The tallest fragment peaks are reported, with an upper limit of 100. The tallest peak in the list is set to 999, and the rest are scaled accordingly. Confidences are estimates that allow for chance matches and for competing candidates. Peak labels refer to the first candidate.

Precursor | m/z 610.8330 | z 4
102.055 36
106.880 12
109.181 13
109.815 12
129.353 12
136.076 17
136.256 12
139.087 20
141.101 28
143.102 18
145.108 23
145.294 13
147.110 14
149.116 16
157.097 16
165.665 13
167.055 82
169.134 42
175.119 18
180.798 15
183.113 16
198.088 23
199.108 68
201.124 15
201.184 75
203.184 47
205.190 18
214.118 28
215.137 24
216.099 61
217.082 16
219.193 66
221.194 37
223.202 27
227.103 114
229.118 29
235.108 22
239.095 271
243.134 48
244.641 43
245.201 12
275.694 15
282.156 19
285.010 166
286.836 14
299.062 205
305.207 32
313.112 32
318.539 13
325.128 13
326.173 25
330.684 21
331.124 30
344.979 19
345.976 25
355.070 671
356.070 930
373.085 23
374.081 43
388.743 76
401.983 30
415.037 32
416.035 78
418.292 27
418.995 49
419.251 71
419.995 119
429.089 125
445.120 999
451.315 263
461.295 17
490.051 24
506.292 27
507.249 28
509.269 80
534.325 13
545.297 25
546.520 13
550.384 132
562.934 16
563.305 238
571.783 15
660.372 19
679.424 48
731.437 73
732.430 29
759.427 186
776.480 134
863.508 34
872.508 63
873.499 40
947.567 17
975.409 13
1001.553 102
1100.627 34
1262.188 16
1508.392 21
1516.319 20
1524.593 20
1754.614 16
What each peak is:
y1 +K(itraq8) 451.32
y2 +V 550.38
y2 2+ 275.69
y3 +E 679.42
y4 +P 776.48
y4 2+ 388.74
y5 +S 863.51
b1 +(itraq8)-N 419.25
b2 +S 506.29
b3 +G 563.31
b5 +PV 759.43
b6 +L 872.51
b7 +E 1001.55
b8 +V 1100.63
b3-H2O 545.30
a5 731.44
int. NTD-H2O 313.11
int. PEV 326.17
int. NTD 331.12
imm. E 102.06
intact tag 305.21
a5 isotope 732.43
b6 isotope 873.50
Candidate peptides: {"(itraq8)-NSGPVLEVNTDFSPEVK(itraq8)": "99%"}
Calculated mass: 2439.3107 Da
Matched intensity: 24%
Bonds covered: 12 of 16
From protein: Serine/arginine repetitive matrix 2 (Srrm2, A0A8I6A2Y2)
Position in protein: 1294-1310
Neutral mass: 2439.303 Da
Residues the ladder does not order: P4-V5, N9-F12

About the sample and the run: Origin (species): Rattus rattus. The peptides result from digestion with trypsin. Acquisition details: instrument LTQ Orbitrap Velos, fragmentation HCD.